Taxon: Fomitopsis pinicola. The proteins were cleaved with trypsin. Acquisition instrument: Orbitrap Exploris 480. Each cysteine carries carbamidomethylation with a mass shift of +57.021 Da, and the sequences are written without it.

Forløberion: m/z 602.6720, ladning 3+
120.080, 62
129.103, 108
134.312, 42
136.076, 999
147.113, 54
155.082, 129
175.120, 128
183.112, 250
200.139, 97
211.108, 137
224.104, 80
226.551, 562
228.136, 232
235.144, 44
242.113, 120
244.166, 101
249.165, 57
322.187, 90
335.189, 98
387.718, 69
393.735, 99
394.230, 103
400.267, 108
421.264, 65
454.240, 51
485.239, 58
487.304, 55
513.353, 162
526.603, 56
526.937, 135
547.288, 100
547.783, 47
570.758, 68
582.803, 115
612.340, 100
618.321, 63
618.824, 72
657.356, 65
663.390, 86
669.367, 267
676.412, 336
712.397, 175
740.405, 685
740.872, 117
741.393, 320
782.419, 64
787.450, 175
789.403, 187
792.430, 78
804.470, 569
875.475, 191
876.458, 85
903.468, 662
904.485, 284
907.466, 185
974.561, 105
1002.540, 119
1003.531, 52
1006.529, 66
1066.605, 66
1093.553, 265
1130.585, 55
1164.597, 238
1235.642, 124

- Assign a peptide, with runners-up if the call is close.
  * RVLQDGAYVQYIRPK - 0.99

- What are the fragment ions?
  147.11 y1; 244.17 y2; 400.27 y3; 513.35 y4; 676.41 y5; 804.47 y6; 1066.61 y8; 249.17 b4++; 612.34 b5; 669.37 b6; 335.19 b6++; 740.41 b7; 903.47 b8; 1002.54 b9; 1130.59 b10; 129.10 y1-H2O; 787.45 y6-NH3; 394.23 y6-NH3++; 120.08 b2-NH3++; 875.48 a8; 136.08 immonium Y
Looks chimeric with: LNPGSTAASVDENKVFR (3+, m/z 602.31): 175.12 y1; 228.14 b2; 322.19 y2; 663.39 y5; 907.47 y7; 1006.53 y8; 1164.60 y10; 1235.64 y11